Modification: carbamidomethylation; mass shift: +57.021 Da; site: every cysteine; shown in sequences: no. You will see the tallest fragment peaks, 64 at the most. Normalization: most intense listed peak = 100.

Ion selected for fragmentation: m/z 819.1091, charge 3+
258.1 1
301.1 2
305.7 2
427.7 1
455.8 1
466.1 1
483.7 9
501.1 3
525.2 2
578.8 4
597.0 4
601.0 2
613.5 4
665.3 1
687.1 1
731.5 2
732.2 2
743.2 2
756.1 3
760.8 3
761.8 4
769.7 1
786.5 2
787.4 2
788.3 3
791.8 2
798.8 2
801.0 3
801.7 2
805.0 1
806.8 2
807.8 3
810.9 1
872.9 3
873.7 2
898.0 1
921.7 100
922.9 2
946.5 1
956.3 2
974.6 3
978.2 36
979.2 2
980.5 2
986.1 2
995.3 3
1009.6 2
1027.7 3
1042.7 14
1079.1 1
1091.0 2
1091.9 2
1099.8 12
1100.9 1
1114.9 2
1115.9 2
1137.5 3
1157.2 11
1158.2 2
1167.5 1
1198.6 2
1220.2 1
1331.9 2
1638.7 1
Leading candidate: AADNEIPAVIAFELNDGRIITGR
Estimated confidence: 0.90
Calculated mass: 2454.2867 Da; Mass error: +7.6 ppm; Backbone bonds with an ion: 8 of 22; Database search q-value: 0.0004; From protein: Uncharacterized protein (UPF0371 family) (C8U37_1271, A0A2T5I9Z1); Protein's organism: Trichococcus patagoniensis
What each peak is: 921.7 -> y17++, 978.2 -> y18++, 1042.7 -> y19++, 1099.8 -> y20++, 1157.2 -> y21++, 613.5 -> y11-H2O++, 501.1 -> b5, 788.3 -> y14++, 872.9 -> y16++, 731.5 -> y13++

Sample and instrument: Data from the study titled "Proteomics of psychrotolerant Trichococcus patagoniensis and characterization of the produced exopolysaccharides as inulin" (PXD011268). Taxonomy: Trichococcus patagoniensis. Sample conditions: strain: DSM 18806T; material: cells; treatment: growth at 0 °C; extract: French press lysate, in-gel tryptic digest; fraction: gel slice b. The protease used was trypsin. MS instrument: LTQ Orbitrap | fragmentation: CID. The fragment scans are low resolution (about ±0.5 m/z).